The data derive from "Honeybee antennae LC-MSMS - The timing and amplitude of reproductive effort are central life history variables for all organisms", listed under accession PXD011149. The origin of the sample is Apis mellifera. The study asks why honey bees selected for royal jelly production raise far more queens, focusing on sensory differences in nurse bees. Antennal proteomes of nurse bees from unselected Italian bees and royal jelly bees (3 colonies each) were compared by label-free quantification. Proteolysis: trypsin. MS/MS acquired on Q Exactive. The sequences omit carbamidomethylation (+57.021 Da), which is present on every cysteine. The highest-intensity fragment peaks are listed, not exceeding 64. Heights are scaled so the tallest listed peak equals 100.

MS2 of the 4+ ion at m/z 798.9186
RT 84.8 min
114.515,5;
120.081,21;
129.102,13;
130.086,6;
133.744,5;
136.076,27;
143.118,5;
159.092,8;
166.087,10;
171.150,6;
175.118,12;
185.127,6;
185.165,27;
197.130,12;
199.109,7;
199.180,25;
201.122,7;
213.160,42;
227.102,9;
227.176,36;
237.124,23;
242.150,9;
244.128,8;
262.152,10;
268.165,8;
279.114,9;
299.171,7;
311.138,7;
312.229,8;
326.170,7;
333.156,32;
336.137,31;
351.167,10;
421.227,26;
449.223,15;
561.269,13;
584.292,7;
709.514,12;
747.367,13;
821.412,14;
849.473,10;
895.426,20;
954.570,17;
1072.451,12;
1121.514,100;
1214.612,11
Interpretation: VLVVDKPSPPQGPLDISDITPETCTLSWK (prob. 0.60)
Neutral mass: 3191.645 Da
Ion assignments:
  129.102 y1-H2O
  130.086 y1-NH3
  159.092 Imm-W
  185.165 a2
  213.160 b2
  268.165 internal GPL
  312.229 b3
  326.170 internal PLD
  561.269 y9++